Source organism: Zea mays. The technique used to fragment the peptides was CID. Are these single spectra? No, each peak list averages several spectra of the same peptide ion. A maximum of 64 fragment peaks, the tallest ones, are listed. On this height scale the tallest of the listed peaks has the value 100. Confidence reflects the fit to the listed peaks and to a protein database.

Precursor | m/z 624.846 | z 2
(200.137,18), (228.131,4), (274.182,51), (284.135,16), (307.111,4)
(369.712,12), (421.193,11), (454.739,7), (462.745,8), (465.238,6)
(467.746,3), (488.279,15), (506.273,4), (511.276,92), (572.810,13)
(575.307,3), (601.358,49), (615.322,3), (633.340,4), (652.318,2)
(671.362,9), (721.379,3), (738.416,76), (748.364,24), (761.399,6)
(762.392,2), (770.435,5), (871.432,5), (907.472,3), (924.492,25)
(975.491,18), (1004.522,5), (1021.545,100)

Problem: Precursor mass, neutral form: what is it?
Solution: 1247.677 Da, obtained as 2 × (m/z − 1.00728).

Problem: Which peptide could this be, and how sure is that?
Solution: NIPWHIVDVR, probability 99%

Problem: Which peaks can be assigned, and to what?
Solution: a(2) 200.137 | b(2) 228.131 | y(2) 274.182 | int PW 284.135 | y(6)++ 369.712 | int PWH 421.193 | y(7)++ 462.745 | int HIVD 465.238 | y(4) 488.279 | y(5) 601.358 | int PWHIV 633.340 | y(6) 738.416 | int PWHIVD 748.364 | b(6) 761.399 | b(6) M+1 762.392 | y(7)-NH3 907.472 | y(7) 924.492 | b(8) 975.491 | y(8)-NH3 1004.522 | y(8) 1021.545

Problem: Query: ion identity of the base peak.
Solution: m/z 1021.545 is y(8): the last 8 residues (PWHIVDVR), charge 1+.

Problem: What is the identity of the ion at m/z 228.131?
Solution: The annotation at m/z 228.131 is b(2), which stands for the first 2 residues (NI), charge 1+.

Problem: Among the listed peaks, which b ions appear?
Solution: b2, b6 and b8.